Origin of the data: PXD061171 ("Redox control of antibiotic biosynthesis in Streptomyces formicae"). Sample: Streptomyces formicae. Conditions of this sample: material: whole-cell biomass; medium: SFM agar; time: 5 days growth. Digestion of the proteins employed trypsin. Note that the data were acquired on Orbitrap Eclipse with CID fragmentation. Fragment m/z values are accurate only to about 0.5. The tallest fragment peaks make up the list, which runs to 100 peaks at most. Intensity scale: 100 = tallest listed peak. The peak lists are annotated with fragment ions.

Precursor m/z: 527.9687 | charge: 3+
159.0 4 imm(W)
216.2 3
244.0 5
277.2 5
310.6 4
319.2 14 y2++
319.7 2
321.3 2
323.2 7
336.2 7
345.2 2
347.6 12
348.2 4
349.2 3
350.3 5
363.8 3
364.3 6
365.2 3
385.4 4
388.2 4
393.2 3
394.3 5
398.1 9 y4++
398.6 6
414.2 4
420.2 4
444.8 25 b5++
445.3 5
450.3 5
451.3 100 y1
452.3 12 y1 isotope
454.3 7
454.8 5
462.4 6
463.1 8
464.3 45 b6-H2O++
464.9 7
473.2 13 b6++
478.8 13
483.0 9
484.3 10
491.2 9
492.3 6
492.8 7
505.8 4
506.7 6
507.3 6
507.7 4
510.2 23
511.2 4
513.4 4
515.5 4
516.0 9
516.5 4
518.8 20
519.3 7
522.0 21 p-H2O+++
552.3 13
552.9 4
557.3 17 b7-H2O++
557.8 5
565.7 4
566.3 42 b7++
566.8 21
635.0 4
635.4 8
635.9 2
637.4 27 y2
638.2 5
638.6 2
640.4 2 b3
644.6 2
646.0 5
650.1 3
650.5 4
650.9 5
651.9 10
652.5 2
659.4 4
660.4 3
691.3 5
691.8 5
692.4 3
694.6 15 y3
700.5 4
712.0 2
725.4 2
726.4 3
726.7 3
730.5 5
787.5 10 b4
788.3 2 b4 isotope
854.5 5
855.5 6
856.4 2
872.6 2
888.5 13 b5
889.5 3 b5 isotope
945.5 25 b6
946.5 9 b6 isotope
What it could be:
* (+304.21)-TFSFTGWK(+304.21) (0.99)
Modified residues: a TMTpro tag on the N-terminus and a TMTpro tag on K8; Share of listed intensity explained: 48%; Bonds covered: 5 of 7; Observed mass: 1580.884 Da; Order taken from the database: T1-S3